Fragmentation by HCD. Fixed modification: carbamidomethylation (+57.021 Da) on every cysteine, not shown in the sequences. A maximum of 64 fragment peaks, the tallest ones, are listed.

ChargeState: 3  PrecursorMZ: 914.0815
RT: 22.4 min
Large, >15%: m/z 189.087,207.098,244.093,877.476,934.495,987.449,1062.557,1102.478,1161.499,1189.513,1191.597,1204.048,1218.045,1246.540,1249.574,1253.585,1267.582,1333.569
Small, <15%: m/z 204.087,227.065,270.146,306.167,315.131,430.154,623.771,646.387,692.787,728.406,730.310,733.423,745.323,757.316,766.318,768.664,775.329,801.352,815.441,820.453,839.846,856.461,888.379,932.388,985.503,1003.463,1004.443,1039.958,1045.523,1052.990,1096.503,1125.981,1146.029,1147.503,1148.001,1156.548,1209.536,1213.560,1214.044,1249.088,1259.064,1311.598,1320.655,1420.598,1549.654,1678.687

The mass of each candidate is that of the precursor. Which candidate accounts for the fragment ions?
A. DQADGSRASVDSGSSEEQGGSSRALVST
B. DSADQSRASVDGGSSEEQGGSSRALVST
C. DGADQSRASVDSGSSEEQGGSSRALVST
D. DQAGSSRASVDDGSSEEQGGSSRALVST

Choose A, DQADGSRASVDSGSSEEQGGSSRALVST.

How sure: 99%
Fragment assignments: 189.087: y2-H2O | 207.098: y2 | 227.065: b2-NH3 | 244.093: b2 | 306.167: y3 | 315.131: b3 | 430.154: b4 | 623.771: b13++ | 646.387: y6 | 730.310: b7 | 733.423: y7 | 766.318: b16-H2O++ | 775.329: b16++ | 801.352: b8 | 820.453: y8 | 839.846: b17++ | 877.476: y9 | 888.379: b9 | 932.388: b19++ | 934.495: y10 | 987.449: b10 | 1045.523: y11-NH3 | 1062.557: y11 | 1102.478: b11 | 1125.981: b23++ | 1161.499: b24++ | 1189.513: b12 | 1191.597: y12 | 1209.536: b25-NH3++ | 1213.560: y25++ | 1218.045: b25++ | 1246.540: b13 | 1249.088: y26++ | 1259.064: b26-NH3++ | 1267.582: b26++ | 1320.655: y13 | 1333.569: b14 | 1420.598: b15 | 1549.654: b16 | 1678.687: b17